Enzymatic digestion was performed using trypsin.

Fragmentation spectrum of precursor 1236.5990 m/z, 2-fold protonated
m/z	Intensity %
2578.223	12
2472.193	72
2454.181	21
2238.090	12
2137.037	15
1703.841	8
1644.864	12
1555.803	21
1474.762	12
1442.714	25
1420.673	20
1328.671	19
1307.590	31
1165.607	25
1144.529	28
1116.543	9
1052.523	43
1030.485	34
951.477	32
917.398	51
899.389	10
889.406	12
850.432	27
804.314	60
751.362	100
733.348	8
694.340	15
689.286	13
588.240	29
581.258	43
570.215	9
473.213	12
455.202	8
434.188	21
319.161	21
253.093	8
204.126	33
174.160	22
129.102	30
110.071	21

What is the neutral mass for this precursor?
The m/z less the proton mass (1.00728), all multiplied by 2, is 2471.183 Da.

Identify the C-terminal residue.
K, lysine.

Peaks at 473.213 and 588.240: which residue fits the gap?
Observed 115.027, residue mass 115.027, matched to aspartate (D).

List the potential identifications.
SFTHDTDILNYLTTVGLFDDGK (prob. 99%)

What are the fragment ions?
110.071	Imm-H
129.102	y1-H2O
253.093	int. HD
319.161	y3
434.188	y4
455.202	b4-H2O
473.213	b4
581.258	y5
588.240	b5
689.286	b6
694.340	y6
733.348	y7-H2O
751.362	y7
804.314	b7
850.432	y8
889.406	a8
899.389	b8-H2O
917.398	b8
951.477	y9
1030.485	b9
1052.523	y10
1144.529	b10
1165.607	y11
1307.590	b11
1328.671	y12
1420.673	b12
1442.714	y13
1555.803	y14
2137.037	y19
2238.090	y20
2472.193	precursor

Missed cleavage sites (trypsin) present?
Zero.

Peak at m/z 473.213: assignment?
Assignment for m/z 473.213: b4, i.e. the first 4 residues (SFTH), charge 1+.

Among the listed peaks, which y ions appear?
y3, y4, y5, y6, y7, y8, y9, y10, y11, y12, y13, y14, y19 and y20.

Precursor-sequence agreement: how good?
m/z (calc) = 1236.6001; error = -0.9 ppm.